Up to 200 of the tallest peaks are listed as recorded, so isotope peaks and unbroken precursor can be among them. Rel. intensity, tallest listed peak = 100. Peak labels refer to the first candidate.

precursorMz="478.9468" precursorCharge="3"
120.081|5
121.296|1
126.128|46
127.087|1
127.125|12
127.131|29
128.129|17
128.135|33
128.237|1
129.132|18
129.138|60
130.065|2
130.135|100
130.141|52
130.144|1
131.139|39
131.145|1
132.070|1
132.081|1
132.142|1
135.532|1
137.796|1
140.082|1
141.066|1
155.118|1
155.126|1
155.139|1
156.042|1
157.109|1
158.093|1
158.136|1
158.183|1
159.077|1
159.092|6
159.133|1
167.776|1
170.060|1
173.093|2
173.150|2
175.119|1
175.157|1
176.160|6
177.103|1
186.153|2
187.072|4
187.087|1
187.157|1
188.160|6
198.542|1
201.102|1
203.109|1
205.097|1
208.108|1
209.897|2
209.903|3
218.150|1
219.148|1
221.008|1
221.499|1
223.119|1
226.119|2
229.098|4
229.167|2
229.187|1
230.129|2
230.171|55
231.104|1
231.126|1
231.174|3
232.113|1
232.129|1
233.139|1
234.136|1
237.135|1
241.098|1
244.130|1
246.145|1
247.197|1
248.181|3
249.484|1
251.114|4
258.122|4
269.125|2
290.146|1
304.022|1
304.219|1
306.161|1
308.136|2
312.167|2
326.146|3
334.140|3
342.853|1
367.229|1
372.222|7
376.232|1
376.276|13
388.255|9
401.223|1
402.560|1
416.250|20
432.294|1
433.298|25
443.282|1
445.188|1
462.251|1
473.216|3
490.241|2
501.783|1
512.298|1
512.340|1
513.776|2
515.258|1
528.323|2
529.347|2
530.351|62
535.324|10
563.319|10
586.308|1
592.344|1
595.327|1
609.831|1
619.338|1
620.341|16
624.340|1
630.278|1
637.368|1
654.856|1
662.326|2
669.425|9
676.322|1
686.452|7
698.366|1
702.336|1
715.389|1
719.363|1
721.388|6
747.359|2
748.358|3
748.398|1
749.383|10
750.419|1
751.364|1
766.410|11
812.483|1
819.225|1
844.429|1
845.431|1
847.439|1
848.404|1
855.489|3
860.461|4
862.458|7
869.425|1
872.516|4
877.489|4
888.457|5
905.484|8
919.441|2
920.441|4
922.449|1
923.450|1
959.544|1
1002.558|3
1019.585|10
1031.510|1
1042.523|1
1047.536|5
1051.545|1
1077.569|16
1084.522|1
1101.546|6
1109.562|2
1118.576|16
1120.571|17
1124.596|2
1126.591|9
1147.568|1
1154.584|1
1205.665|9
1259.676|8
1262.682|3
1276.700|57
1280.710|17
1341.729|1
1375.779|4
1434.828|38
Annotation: 376.276 is y1 | 433.298 is y2 | 530.351 is y3 | 686.452 is y4 | 872.516 is y6 | 1019.585 is y7 | 416.250 is b1 | 563.319 is b2 | 620.341 is b3 | 749.383 is b4 | 905.484 is b5 | 512.340 is y3-H2O | 669.425 is y4-NH3 | 855.489 is y6-NH3 | 1002.558 is y7-NH3 | 501.783 is y7-NH3++ | 888.457 is b5-NH3 | 1042.523 is b7-NH3 | 388.255 is a1 | 535.324 is a2 | 592.344 is a3 | 721.388 is a4 | 877.489 is a5 | 1434.828 is parent | 334.140 is internal FGE | 490.241 is internal FGER | 120.081 is Imm-F | 159.092 is Imm-W | 230.171 is tag ion | 126.128 is tag reporter | 127.125 is tag reporter | 127.131 is tag reporter | 128.129 is tag reporter | 128.135 is tag reporter | 129.132 is tag reporter | 129.138 is tag reporter | 130.135 is tag reporter | 130.141 is tag reporter | 130.144 is tag reporter | 131.139 is tag reporter | 131.145 is tag reporter | 231.174 is tag ion M+1
Leading candidate: (tmt)-WFGERPGK(tmt)
Assignment confidence: near certain
Alternatives: n/a
Formula: C62[13C]8H105N15[15N]2O15
Calculated monoisotopic mass: 1433.8185 Da
Precursor error: +0.0 ppm
Intensity explained: 68%
Bonds covered: 7 of 7
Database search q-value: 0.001
Neutral mass: 1433.819 Da
Stretches of unproven order: none

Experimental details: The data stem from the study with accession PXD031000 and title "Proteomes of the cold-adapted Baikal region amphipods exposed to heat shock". Experimental condition: organism: Eulimnogammarus verrucosus; material: whole body; mixed conditions: heat shock (24.6 °C, 24 h), control 6 °C before and after exposition, pooled reference. The proteins had been digested by trypsin. Data acquired on Q Exactive. Multiply charged fragments may be listed at their singly charged m/z, since the data were charge-deconvoluted.